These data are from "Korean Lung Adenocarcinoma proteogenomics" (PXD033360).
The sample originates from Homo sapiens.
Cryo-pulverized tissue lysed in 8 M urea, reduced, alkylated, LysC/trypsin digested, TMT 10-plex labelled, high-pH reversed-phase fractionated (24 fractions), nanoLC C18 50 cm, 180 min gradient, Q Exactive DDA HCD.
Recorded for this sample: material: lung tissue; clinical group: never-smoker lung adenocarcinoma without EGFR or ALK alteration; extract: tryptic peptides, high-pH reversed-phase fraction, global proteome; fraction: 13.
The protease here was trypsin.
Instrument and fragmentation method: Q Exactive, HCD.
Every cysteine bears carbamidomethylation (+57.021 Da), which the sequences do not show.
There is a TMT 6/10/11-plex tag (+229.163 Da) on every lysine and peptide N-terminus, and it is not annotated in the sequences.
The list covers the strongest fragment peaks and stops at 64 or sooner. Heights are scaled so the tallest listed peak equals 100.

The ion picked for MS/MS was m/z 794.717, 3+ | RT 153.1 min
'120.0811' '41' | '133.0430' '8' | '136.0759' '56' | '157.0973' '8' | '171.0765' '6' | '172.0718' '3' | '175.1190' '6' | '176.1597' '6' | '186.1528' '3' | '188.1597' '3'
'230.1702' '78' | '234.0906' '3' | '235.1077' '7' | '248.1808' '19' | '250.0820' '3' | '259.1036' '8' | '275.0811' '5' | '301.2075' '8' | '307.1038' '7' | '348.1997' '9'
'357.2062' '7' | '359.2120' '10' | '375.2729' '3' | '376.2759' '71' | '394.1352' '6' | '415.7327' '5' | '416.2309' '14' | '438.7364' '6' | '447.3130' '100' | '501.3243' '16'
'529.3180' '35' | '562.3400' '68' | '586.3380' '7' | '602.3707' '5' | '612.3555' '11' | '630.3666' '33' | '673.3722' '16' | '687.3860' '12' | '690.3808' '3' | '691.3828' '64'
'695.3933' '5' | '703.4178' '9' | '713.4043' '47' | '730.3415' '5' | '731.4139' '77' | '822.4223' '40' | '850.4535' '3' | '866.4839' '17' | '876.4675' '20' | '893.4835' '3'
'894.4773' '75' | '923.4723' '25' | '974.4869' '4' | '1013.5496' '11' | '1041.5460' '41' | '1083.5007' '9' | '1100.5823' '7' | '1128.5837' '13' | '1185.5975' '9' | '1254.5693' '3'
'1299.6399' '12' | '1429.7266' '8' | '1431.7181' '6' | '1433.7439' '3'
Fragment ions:
120.0811 immonium F
133.0430 immonium C(cam)
136.0759 immonium Y
172.0718 int(GN)
230.1702 whole tag
235.1077 int(FS)
259.1036 int(SGN)
275.0811 int(NC)
359.2120 b1
376.2759 y1
416.2309 b2
447.3130 y2
501.3243 a3
529.3180 b3
562.3400 y3
602.3707 a4
612.3555 b4-H2O
630.3666 b4
673.3722 y4-H2O
691.3828 y4
703.4178 a5
713.4043 b5-H2O
731.4139 b5
822.4223 y5
866.4839 a6
876.4675 b6-H2O
894.4773 b6
923.4723 y6
1013.5496 a7
1041.5460 b7
1083.5007 y7
1100.5823 a8
1128.5837 b8
1185.5975 b9
1254.5693 y9
1299.6399 b10
Leading candidate: EGITTYFSGNCTMEDAK - 99%
Modified residues: only the fixed ones; Elemental formula: C96[13C]8H162N22[15N]2O35S2; Monoisotopic mass: 2381.1285 Da; Explained intensity: 86%; Bond coverage: 16 of 16; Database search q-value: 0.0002; Precursor neutral mass: 2381.129 Da